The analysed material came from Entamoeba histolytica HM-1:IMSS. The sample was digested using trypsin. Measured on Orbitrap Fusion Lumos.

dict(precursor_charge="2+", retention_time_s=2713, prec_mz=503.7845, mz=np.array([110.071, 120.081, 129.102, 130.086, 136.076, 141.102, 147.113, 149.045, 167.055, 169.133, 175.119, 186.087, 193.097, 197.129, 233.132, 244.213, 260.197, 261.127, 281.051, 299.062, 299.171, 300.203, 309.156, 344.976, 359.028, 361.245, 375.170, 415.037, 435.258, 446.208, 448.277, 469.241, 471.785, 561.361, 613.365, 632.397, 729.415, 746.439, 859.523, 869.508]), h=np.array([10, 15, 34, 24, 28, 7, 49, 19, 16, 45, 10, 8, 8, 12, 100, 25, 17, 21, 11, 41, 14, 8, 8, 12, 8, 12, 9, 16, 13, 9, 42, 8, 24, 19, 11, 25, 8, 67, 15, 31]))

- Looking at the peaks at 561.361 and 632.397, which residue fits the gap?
  The residue mass of alanine (A) is 71.037, which matches the gap of 71.036.

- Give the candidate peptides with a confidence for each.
  M[Oxidation]LNAISTIK [near certain, 99%]

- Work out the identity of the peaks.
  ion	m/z
y1-H2O	129.102
y1-NH3	130.086
y1	147.113
internal-NA	186.087
b2-CH4SO	197.129
a2	233.132
y2	260.197
b2	261.127
internal-LNA	299.171
y3	361.245
b3	375.170
b4	446.208
y4	448.277
p-CH4SO^2+	471.785
y5	561.361
y6	632.397
y7-NH3	729.415
y7	746.439
y8	859.523

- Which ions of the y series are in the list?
  y1, y2, y3, y4, y5, y6, y7 and y8.